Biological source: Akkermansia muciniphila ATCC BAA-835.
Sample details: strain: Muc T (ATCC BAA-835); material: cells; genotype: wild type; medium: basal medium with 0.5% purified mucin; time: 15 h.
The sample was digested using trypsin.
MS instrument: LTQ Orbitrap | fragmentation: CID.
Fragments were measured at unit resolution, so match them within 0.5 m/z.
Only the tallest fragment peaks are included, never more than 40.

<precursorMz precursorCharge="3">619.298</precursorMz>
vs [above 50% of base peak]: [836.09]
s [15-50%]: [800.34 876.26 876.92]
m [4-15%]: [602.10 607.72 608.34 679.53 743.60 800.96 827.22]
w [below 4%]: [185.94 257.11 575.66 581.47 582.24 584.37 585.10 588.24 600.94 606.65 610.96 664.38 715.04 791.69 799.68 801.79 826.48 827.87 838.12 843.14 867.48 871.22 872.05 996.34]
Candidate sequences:
  NAANGATFLMNSPHPADK (0.90)
Molecular formula: C79H122N24O26S; Share of listed intensity explained: 60%; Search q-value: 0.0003; From protein: Pyruvate flavodoxin/ferredoxin oxidoreductase domain protein (Amuc_0799, B2UQ98); Position in protein: 516-533
Marked peaks: y12++ at 679.53; y13++ at 715.04; y14++ at 743.60; y15++ at 800.34; y16++ at 836.09; y17+++ at 581.47; b2 at 185.94; b3 at 257.11